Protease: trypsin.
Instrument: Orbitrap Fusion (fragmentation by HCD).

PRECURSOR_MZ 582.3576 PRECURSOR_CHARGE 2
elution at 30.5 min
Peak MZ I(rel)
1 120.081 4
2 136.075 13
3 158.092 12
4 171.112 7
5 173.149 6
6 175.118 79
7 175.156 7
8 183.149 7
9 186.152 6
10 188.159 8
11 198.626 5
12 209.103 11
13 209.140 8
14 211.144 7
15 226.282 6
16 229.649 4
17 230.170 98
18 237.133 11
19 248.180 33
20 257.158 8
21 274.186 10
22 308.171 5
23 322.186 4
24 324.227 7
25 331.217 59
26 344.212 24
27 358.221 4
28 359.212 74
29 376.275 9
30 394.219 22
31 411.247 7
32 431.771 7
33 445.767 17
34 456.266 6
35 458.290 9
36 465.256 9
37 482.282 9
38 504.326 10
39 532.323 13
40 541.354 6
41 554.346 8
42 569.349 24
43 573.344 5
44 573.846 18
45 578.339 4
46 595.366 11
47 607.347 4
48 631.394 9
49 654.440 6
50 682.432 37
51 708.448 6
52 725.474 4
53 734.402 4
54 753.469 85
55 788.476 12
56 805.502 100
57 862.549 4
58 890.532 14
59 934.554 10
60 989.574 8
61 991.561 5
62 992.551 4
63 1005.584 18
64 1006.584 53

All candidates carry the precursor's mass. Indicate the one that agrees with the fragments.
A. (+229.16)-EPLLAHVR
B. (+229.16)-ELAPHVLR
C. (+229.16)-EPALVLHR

(+229.16)-EPLLAHVR (A). Matched b and y ions per candidate: 14 for A, 3 for B and 5 for C.

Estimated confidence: high, 99%
Annotated peaks: 175.118 y1+ +R, 274.186 y2+ +V, 411.247 y3+ +H, 482.282 y4+ +A, 595.366 y5+ +L, 708.448 y6+ +L, 805.502 y7+ +P, 359.212 b1+ +(+229.16)-E, 456.266 b2+ +P, 569.349 b3+ +L, 682.432 b4+ +L, 753.469 b5+ +A, 890.532 b6+ +H, 445.767 b6++, 158.092 y1-NH3+, 257.158 y2-NH3+, 394.219 y3-NH3+, 465.256 y4-NH3+, 578.339 y5-NH3+, 788.476 y7-NH3+, 331.217 a1+, 541.354 a3+, 654.440 a4+, 725.474 a5+, 573.846 p-NH3++, 183.149 int PL-CO, 209.103 int AH, 209.140 int HV-CO, 211.144 int PL, 237.133 int HV, 308.171 int AHV, 322.186 int LAH, 324.227 int PLL, 532.323 int PLLAH, 631.394 int PLLAHV, 230.170 cleaved tag